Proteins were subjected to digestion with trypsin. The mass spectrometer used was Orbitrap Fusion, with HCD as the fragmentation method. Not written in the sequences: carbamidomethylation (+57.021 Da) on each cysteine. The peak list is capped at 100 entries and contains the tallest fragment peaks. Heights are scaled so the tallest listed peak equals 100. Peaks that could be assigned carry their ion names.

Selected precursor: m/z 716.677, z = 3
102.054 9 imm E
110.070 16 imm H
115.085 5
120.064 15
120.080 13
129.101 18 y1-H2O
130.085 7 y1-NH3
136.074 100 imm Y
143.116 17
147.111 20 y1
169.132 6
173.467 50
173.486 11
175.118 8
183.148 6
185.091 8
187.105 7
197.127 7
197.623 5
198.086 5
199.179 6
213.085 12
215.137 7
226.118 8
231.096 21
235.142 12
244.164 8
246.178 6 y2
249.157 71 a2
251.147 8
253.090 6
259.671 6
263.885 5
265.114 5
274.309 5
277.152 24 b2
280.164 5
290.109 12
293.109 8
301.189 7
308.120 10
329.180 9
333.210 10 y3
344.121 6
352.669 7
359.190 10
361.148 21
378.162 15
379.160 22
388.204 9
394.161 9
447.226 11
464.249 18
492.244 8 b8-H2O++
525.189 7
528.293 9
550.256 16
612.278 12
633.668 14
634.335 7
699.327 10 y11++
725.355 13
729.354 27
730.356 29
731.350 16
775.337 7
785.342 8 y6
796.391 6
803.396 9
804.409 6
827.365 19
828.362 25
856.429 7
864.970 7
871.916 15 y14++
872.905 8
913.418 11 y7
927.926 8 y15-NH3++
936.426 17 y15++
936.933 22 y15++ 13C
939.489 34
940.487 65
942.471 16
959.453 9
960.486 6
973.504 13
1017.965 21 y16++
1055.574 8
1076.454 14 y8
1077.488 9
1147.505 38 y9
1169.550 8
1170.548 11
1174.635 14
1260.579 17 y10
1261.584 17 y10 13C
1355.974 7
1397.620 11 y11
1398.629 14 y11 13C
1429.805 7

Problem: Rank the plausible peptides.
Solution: IYETMLHLAYQECYSVK [near certain]

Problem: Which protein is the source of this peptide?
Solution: Phosphorylase b kinase regulatory subunit (ROHU_015029, A0A498NR97), residues 208 to 224.

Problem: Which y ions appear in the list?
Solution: y1, y2, y3, y6, y7, y8, y9, y10, y11, y14, y15 and y16.